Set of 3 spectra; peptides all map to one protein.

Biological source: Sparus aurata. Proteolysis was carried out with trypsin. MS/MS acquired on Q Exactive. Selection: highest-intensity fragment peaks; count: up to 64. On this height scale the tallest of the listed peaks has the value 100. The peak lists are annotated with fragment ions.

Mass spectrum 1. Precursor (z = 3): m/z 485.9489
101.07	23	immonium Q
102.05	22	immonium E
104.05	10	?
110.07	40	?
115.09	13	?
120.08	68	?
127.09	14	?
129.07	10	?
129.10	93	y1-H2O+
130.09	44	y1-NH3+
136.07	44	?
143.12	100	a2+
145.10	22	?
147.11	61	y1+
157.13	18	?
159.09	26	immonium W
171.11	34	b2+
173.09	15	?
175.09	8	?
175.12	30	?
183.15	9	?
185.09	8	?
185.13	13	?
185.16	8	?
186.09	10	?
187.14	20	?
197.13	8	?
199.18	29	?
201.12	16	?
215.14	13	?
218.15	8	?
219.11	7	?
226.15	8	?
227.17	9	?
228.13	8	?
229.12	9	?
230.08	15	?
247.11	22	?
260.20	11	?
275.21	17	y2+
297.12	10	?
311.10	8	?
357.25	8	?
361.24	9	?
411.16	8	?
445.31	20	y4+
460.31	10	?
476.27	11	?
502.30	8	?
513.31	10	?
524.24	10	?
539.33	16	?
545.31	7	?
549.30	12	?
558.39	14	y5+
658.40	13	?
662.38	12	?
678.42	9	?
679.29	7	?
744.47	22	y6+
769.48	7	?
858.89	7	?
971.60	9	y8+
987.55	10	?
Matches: {"AVEGQNLWIGIKK": "99%"}

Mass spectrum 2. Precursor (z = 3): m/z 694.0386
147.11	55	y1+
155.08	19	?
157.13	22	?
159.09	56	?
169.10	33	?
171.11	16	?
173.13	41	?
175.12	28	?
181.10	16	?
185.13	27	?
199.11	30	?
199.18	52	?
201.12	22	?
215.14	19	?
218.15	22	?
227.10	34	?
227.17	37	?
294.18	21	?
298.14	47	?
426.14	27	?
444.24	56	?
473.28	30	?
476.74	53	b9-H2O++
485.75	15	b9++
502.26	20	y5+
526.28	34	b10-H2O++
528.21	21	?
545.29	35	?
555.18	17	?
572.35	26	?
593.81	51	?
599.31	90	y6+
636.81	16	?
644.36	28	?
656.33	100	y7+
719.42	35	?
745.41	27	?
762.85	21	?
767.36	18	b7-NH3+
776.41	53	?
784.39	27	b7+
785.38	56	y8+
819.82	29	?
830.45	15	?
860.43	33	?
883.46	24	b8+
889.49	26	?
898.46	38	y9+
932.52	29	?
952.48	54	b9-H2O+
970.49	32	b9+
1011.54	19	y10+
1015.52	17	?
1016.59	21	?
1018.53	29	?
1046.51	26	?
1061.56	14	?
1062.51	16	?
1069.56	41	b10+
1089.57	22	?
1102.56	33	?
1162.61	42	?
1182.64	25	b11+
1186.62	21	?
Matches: {"NSDRTPLVSVLLEGPPNSGK": "99%"}

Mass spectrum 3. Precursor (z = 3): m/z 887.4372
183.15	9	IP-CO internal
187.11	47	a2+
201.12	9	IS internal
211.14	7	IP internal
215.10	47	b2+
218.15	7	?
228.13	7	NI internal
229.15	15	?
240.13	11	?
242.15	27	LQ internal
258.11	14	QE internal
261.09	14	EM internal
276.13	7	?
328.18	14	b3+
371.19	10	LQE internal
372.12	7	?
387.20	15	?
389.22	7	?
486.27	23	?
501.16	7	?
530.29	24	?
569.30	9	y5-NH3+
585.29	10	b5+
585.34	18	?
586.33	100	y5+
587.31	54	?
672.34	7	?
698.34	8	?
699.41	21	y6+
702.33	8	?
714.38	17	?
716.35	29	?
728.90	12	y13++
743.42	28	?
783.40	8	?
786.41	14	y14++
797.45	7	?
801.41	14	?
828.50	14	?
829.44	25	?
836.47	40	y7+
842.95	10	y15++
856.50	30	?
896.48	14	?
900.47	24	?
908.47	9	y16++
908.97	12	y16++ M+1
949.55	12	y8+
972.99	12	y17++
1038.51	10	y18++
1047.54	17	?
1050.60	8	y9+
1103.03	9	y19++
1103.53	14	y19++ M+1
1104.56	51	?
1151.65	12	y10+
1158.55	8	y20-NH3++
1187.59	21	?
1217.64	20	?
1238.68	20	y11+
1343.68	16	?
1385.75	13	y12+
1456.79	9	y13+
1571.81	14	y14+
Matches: {"DVLQEMEMLDAFSTTIHIPNISR": "99%"}

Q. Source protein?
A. Vesicle-fusing ATPase (NSF, A0A671XK59).

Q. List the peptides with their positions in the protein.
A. NSDRTPLVSVLLEGPPNSGK (528-547), DVLQEMEMLDAFSTTIHIPNISR (648-670), AVEGQNLWIGIKK (695-707).

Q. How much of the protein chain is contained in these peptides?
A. 56/750 residues (7%).